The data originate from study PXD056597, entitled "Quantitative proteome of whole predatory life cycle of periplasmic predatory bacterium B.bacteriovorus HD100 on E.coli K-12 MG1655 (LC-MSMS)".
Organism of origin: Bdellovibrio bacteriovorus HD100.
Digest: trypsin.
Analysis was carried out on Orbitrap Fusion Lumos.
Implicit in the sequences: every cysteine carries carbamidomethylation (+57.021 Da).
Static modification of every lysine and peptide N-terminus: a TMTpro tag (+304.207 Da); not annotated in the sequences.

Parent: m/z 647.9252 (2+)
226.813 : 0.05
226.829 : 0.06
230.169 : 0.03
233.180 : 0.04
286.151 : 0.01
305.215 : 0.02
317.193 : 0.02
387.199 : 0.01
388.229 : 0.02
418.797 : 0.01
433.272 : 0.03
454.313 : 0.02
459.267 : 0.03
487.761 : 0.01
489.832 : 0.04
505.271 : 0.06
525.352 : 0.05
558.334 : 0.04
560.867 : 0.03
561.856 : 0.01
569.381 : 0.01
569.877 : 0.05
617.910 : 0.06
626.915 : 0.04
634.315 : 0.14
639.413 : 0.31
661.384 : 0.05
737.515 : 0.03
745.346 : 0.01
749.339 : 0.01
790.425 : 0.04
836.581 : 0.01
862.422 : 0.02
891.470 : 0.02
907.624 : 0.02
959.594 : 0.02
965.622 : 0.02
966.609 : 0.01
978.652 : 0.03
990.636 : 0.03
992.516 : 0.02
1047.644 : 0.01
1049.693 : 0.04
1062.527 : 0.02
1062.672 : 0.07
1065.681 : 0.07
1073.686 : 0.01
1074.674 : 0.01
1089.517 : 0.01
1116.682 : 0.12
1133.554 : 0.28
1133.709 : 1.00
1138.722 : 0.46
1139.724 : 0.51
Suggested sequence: KVAAAAR
Probability correct: 99%
Elemental formula: C45[13C]14H105N13[15N]4O14
Explained intensity: 16%
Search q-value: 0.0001
Protein: Methylisocitrate lyase (Bd2502, Q6MKA5)
Species: Bdellovibrio bacteriovorus
Peaks accounted for: 305.22 [whole tag], 317.19 [y3], 388.23 [y4], 459.27 [y5], 489.83 [b4^2], 525.35 [b5^2], 558.33 [y6], 560.87 [b6^2], 639.41 [p-NH3^2], 737.52 [b1], 836.58 [b2], 907.62 [b3], 978.65 [b4], 1049.69 [b5]